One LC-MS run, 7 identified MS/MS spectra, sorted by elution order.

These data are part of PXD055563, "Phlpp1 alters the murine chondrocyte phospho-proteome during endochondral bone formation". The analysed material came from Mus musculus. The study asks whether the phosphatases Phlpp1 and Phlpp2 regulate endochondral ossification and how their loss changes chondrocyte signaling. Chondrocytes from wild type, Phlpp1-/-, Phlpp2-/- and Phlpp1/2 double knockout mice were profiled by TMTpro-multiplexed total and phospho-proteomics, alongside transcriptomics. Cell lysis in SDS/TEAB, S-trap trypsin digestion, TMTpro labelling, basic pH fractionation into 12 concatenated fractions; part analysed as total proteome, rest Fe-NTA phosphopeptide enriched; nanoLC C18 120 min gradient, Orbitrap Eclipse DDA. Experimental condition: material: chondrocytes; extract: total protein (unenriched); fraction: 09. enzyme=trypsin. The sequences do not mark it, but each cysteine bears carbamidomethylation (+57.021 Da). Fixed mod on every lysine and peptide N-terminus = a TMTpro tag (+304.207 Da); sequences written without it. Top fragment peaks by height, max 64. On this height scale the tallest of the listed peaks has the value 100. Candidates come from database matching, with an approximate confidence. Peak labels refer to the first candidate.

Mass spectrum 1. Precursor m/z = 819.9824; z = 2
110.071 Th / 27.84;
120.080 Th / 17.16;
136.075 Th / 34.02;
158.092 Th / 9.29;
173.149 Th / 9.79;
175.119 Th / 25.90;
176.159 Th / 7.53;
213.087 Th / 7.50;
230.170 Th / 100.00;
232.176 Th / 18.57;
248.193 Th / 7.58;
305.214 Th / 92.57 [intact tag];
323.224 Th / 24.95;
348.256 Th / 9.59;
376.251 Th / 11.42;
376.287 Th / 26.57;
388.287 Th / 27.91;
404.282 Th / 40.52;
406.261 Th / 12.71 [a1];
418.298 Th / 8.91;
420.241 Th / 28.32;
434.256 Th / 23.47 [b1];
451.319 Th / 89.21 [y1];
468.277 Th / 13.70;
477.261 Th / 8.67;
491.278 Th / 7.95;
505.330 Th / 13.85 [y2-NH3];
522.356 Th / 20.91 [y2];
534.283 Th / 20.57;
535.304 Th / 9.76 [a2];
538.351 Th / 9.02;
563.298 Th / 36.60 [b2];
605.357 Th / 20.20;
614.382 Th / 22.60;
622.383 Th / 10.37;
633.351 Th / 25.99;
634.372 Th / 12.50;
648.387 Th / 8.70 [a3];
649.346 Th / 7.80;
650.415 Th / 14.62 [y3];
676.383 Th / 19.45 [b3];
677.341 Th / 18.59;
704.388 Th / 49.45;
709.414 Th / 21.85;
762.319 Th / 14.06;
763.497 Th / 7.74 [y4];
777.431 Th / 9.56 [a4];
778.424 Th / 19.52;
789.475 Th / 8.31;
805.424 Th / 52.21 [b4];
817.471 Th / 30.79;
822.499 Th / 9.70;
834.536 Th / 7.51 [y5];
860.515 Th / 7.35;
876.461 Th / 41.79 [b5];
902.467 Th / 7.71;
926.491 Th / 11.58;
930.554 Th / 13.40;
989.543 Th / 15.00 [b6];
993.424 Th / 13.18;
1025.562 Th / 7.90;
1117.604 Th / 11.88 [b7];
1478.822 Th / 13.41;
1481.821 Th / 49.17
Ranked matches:
1. EELEALQAK, 0.99

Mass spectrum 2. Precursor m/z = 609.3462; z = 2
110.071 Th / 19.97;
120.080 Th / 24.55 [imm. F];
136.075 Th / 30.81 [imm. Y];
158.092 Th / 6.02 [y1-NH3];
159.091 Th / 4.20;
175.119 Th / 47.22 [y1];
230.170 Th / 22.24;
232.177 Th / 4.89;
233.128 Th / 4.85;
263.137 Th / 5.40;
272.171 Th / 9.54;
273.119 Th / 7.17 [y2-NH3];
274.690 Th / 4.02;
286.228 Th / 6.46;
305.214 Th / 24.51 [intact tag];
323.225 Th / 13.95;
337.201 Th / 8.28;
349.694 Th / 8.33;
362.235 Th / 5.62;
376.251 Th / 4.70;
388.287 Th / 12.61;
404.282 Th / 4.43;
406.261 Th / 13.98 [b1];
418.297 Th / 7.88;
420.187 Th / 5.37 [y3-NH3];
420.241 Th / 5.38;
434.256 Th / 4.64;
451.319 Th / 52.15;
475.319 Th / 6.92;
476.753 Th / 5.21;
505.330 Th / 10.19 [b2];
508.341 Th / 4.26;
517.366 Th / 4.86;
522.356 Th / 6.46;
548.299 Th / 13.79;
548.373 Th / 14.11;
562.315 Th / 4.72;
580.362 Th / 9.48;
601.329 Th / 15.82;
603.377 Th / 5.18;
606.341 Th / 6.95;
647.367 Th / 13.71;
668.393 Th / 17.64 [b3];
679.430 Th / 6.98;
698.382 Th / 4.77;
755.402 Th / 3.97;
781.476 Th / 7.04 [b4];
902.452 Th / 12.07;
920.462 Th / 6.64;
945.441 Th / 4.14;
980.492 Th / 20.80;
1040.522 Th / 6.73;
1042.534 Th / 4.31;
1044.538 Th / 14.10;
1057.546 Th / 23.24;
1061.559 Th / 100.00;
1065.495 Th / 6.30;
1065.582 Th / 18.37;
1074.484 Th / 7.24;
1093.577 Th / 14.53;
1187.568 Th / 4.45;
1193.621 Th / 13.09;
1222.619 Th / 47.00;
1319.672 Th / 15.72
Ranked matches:
1. TVYLFDR, 0.95

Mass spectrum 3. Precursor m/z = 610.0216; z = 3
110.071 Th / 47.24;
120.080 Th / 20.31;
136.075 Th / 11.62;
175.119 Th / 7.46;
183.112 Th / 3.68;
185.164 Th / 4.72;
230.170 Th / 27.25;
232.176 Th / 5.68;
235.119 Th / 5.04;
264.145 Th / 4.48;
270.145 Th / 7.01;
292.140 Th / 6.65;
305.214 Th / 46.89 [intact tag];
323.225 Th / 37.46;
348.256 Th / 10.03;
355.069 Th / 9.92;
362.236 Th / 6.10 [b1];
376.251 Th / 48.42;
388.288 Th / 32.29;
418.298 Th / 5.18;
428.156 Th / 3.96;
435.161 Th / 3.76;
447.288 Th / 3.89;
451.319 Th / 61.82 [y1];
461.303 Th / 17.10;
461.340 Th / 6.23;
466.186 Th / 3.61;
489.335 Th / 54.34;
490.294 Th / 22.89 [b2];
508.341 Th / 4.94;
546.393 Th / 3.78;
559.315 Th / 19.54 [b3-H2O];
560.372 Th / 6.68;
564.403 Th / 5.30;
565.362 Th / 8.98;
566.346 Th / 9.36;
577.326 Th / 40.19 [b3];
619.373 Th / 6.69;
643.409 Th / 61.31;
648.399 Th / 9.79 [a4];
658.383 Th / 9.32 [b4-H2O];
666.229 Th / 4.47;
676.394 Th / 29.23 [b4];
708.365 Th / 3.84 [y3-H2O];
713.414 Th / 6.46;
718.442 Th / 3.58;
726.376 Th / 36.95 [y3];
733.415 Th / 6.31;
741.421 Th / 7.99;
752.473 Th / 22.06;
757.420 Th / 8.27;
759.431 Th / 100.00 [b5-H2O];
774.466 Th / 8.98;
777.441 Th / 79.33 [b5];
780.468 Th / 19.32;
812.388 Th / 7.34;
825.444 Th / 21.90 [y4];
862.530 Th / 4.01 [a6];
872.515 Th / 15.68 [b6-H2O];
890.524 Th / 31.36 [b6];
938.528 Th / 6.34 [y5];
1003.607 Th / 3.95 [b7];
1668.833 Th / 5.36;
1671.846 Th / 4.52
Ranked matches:
1. GQSVTLIVDCK, 0.98

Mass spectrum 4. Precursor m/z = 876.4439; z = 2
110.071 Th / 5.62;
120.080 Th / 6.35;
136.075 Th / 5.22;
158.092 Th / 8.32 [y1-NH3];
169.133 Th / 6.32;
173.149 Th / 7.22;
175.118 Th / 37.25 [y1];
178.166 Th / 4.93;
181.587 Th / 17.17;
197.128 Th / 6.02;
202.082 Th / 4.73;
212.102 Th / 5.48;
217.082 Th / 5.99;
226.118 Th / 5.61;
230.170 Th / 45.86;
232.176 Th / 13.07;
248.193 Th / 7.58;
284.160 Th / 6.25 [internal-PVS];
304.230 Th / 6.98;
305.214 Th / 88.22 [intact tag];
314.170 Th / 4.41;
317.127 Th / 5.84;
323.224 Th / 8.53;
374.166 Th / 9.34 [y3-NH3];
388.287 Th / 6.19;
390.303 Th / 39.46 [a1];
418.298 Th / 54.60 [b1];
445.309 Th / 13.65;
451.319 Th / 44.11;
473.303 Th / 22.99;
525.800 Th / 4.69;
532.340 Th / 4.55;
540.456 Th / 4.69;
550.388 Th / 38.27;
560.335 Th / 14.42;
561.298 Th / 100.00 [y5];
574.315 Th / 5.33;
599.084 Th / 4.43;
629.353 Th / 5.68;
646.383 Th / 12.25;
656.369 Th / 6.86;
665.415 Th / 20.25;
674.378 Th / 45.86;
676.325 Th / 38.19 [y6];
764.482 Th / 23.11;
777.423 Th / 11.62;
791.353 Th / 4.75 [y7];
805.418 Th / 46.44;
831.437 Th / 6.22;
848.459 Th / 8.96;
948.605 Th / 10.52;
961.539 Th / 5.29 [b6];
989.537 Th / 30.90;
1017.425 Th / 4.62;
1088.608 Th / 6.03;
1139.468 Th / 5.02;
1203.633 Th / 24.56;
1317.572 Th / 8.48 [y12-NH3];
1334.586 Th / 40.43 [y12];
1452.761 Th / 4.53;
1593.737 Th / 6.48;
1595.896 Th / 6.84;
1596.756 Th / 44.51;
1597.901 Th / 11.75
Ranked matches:
1. LPVSMEDDGLSER, 0.90

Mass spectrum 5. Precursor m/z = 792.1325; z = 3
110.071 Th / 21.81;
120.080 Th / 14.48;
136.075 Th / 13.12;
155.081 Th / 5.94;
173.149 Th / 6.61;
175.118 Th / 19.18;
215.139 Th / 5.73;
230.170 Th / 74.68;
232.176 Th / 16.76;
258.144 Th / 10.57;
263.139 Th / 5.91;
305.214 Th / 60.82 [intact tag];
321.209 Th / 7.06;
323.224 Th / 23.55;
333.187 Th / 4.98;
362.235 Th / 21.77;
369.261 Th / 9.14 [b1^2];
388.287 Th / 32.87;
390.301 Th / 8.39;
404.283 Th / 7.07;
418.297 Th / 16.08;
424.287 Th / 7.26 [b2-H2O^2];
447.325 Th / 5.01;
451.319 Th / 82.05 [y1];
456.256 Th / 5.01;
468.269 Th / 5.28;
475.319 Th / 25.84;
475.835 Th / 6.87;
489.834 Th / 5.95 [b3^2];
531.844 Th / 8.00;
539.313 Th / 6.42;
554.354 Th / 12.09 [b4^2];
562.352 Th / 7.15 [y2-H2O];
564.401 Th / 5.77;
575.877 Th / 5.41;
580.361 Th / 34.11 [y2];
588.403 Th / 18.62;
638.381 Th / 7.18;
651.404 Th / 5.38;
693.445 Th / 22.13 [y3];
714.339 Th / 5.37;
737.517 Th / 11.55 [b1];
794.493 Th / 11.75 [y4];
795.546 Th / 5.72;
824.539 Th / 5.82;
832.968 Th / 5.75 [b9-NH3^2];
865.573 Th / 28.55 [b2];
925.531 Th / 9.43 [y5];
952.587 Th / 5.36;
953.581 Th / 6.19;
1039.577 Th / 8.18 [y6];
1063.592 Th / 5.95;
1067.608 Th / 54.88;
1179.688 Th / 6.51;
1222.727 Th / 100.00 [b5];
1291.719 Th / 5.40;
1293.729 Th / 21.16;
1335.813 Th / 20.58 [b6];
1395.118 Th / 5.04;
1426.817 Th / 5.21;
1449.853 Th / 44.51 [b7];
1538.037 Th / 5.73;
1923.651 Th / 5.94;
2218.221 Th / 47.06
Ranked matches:
1. KQIEDLNMTLEK, 0.99

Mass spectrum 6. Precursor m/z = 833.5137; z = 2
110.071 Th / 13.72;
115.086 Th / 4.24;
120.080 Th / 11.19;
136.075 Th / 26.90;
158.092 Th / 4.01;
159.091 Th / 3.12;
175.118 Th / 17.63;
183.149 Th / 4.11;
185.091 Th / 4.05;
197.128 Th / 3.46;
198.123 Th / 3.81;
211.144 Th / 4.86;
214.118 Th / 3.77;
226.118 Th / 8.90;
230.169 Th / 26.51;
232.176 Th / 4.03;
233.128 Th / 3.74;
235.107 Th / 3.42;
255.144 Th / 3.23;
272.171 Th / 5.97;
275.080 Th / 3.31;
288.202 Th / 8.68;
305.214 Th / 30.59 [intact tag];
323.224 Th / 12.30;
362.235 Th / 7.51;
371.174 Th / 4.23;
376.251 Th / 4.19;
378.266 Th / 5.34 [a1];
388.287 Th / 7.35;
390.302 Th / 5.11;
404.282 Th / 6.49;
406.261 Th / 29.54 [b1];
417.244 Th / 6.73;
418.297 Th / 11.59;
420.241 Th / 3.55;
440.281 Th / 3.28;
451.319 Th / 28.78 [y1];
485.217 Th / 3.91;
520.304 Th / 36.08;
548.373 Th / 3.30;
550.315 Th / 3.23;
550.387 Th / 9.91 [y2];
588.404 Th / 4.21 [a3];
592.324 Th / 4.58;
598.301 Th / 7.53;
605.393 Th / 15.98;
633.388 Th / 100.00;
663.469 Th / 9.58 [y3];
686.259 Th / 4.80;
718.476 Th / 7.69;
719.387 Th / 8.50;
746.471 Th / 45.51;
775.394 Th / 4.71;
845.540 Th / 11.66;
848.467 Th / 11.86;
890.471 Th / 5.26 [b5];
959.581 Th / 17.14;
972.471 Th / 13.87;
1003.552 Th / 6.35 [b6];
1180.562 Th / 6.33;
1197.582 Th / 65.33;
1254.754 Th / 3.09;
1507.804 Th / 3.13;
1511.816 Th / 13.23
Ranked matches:
1. TPLCNILVK, 0.90

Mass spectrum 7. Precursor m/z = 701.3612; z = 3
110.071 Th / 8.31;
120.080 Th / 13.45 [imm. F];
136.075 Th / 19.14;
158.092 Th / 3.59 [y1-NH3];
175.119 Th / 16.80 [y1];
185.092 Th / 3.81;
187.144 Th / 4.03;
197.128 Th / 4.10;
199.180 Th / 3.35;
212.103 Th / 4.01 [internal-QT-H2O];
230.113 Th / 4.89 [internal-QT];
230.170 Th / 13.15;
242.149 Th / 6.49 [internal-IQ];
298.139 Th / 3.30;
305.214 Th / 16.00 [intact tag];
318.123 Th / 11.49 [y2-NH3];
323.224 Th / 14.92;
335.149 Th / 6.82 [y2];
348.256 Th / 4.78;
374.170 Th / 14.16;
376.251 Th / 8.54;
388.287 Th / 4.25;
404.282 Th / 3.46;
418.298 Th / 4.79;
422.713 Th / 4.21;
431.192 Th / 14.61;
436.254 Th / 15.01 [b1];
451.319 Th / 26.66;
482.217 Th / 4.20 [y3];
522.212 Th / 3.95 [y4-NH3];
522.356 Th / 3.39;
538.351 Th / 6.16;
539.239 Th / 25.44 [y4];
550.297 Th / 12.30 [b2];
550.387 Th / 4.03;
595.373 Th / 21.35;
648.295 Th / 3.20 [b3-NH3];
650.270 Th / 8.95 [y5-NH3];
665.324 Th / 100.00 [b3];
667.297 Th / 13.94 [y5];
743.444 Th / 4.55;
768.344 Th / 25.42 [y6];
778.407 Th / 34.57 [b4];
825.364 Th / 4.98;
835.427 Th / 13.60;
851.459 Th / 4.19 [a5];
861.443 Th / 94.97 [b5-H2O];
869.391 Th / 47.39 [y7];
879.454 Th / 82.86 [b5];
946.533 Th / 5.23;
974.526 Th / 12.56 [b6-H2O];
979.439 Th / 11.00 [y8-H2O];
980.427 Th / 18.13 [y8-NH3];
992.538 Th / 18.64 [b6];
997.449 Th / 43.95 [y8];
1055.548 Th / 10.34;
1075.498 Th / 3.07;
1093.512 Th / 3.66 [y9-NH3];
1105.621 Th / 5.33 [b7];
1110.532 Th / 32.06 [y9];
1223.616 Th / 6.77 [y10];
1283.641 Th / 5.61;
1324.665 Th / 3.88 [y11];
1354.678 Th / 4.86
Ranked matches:
1. MNDLTIIQTTQGFCR, 0.99